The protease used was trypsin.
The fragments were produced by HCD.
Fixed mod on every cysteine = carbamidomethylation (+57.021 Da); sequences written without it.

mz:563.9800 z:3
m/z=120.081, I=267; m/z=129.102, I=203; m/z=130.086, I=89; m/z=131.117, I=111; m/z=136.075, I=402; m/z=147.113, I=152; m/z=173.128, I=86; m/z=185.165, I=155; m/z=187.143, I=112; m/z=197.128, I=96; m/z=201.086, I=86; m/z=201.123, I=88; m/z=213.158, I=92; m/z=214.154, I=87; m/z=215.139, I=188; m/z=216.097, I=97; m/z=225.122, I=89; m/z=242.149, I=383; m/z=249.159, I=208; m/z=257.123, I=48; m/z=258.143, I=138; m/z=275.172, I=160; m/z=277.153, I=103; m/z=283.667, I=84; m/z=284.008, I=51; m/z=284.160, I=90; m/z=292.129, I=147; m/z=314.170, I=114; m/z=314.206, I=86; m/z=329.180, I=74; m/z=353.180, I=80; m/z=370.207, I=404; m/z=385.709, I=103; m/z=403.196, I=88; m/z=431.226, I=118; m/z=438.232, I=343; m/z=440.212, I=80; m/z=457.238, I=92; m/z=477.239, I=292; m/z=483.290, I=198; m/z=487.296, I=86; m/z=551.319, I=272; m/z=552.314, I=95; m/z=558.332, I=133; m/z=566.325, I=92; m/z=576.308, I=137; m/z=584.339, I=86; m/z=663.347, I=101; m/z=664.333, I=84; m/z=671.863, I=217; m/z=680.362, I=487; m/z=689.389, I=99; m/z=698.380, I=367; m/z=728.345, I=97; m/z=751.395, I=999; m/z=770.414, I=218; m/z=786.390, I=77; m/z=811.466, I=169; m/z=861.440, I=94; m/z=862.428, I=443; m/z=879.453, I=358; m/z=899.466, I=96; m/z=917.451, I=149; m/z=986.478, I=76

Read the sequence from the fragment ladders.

Precursor m/z 563.9800, charge 3+, neutral mass 1688.918 Da.

y ladder from the C-terminus, baseline water + proton = 19.018:
y1 147.113: +128.095 = K
y2 275.172: +128.059 = Q
y3 438.232: +163.060 = Y
y4 551.319: +113.087 = L/I
y5 680.362: +129.043 = E
y6 751.395: +71.033 = A
y7 879.453: +128.058 = Q
Mass difference, last y ion to MH+: 810.47 = a gap of unknown composition

b series from the N-terminal end, starting value H+ (1.007):
b2 242.149: +241.142 = a gap that could be L/I + Q
b3 370.207: +128.058 = Q
b4 483.290: +113.083 = L/I
b5 584.339: +101.049 = T
b6 698.380: +114.041 = N
b7 811.466: +113.086 = L/I

So far the sequence reads [241.142]QLTNLQAELYQK, with masses in place of the unread parts. Read L as L or I.

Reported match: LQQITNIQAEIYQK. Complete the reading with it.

The gap of 241.142 is LQ, calculated 241.143.
Whole peptide: calculated 1688.910 Da, measured 1688.918.

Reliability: 0.90
Assigned peaks: y6 = 751.395; y5 = 680.362; y7-NH3 = 862.428; b3 = 370.207; Imm-Y = 136.075; b2 = 242.149; b6 = 698.380; y7 = 879.453; y3 = 438.232; y4 = 551.319; internal IY-CO = 249.159; y1-H2O = 129.102; b4 = 483.290; internal IT = 215.139; b7 = 811.466; y2 = 275.172; y1 = 147.113; internal YQ = 292.129; y2-NH3 = 258.143; y7-H2O²⁺ = 431.226; internal AEI = 314.170; internal IT-CO = 187.143; internal IY = 277.153; internal TN = 216.097; internal IT-H2O = 197.128; y7-H2O = 861.440; b5-H2O = 566.325; internal QITN = 457.238; b2-NH3 = 225.122; y1-NH3 = 130.086; a2 = 214.154; internal AE = 201.086; b5 = 584.339; b3-NH3 = 353.180; internal ITN = 329.180; internal QQ = 257.123